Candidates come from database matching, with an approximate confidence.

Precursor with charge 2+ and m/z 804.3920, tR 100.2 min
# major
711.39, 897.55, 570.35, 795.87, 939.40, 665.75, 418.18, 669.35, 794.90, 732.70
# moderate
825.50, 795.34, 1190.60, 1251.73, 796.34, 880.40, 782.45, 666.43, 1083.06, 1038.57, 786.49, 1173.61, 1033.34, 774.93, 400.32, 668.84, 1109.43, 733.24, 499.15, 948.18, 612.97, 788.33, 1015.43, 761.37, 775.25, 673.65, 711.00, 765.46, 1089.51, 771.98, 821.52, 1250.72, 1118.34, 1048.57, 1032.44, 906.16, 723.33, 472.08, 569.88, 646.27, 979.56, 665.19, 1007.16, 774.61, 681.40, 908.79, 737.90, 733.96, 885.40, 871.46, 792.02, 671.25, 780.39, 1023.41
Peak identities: 418.18 -> y4; 711.39 -> y7 +PPV; 825.50 -> y8 +N; 939.40 -> y9 +N; 1038.57 -> y10 +V; 733.24 -> y14++; 499.15 -> b4; 570.35 -> b5 +A; 669.35 -> b6 +V; 897.55 -> b8 +NN; 1190.60 -> b11 +PPV; 765.46 -> b7-H2O; 880.40 -> b8-NH3; 1173.61 -> b11-NH3; 795.87 -> precursor-H2O++
Putative peptide: C(+39.99)IELAVNNPPVGGER
ID confidence: 85%
Modifications: cyclised carbamidomethylation on C1; Share of listed intensity explained: 51%; Cleavages seen: 7 of 14; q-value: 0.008; From protein: NAD-dependent epimerase/dehydratase domain-containing protein (AB1Y20_016626, A0AB34ID10); Position in protein: 327-341; Taxon: Prymnesium parvum

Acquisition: The sample is from Prymnesium parvum. Sample conditions: strain: 12B1; material: lyophilized cell pellet; extract: tryptic peptides (urea/SDS lysate). The proteins underwent trypsin digestion. Instrument: Orbitrap Fusion (fragmentation by CID). MS2 resolution: low (0.5 m/z tolerance).